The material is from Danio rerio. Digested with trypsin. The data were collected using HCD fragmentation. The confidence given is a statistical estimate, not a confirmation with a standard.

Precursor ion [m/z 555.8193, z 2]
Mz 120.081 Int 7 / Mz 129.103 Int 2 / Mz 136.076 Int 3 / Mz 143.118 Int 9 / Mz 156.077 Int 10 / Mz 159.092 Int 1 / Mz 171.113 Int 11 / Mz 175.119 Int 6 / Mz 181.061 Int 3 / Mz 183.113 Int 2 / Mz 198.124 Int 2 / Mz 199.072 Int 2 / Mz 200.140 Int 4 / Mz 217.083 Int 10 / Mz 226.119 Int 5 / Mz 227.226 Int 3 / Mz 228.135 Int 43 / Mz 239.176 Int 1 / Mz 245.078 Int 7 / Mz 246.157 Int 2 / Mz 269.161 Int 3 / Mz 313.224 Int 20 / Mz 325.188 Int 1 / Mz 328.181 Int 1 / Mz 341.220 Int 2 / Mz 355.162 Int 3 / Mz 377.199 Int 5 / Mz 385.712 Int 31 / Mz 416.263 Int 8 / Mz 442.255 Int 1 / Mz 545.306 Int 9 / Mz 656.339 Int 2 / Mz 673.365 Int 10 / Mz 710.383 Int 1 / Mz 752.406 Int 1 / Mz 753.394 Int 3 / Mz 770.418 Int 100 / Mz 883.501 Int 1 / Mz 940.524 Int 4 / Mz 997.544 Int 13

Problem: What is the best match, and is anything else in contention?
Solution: LGGLPQEGLAR (confident)

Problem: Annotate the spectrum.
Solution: 143.118 a2, 171.113 b2, 175.119 y1, 198.124 internal PQ-CO, 200.140 a3, 226.119 internal PQ, 228.135 b3, 246.157 y2, 313.224 a4, 325.188 internal GGLP, 328.181 y6-H2O^2, 341.220 b4, 355.162 internal PQE, 377.199 y7-NH3^2, 385.712 y7^2, 416.263 y4, 442.255 y8^2, 545.306 y5, 656.339 y6-NH3, 673.365 y6, 753.394 y7-NH3, 770.418 y7, 883.501 y8, 940.524 y9, 997.544 y10

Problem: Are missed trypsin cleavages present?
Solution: Zero.

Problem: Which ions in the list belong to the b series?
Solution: b2, b3 and b4.

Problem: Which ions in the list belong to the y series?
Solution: y1, y2, y4, y5, y6, y7, y8, y9 and y10.